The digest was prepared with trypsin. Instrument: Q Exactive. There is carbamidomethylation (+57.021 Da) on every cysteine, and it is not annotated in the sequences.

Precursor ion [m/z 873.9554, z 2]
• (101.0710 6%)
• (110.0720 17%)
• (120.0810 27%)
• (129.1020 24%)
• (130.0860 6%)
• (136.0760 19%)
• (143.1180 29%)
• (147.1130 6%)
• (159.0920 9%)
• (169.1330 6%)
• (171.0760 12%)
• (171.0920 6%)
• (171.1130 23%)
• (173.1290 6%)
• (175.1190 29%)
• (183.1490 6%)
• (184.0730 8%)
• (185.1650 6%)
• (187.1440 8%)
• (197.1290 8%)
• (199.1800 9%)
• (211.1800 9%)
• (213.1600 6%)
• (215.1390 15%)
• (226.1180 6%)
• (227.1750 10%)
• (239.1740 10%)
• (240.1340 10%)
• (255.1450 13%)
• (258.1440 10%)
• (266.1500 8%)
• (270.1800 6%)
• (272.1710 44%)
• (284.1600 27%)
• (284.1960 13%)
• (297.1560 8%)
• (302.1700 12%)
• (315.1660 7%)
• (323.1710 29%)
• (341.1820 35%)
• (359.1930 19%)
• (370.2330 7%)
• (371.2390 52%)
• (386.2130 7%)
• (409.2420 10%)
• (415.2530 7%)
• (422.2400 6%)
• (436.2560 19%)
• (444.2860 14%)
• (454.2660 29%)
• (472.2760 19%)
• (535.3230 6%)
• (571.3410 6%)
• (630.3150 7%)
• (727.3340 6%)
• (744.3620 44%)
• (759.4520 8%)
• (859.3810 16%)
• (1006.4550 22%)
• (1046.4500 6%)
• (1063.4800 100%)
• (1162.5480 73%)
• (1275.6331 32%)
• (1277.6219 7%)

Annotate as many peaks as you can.
175.1190 y1
272.1710 y2
371.2390 y3
630.3150 y6
744.3620 y7
859.3810 y8
1006.4550 y9
1063.4800 y10
1162.5480 y11
1275.6331 y12
171.1130 b2
258.1440 b3
359.1930 b4
472.2760 b5
255.1450 y2-NH3
727.3340 y7-NH3
1046.4500 y10-NH3
240.1340 b3-H2O
341.1820 b4-H2O
454.2660 b5-H2O
143.1180 a2
169.1330 internal VP-CO
185.1650 internal IV-CO
187.1440 internal TL-CO
197.1290 internal VP
199.1800 internal LI-CO
213.1600 internal IV
215.1390 internal TL
227.1750 internal LI
270.1800 internal IVG
284.1600 internal IST-H2O
302.1700 internal IST
415.2530 internal ISTL
120.0810 Imm-F

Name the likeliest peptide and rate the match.
GISTLIVGFDNGSDVPR
Probability correct: 99%

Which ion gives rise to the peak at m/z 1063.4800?
That peak, m/z 1063.4800, is y10: the last 10 residues (GFDNGSDVPR), charge 1+.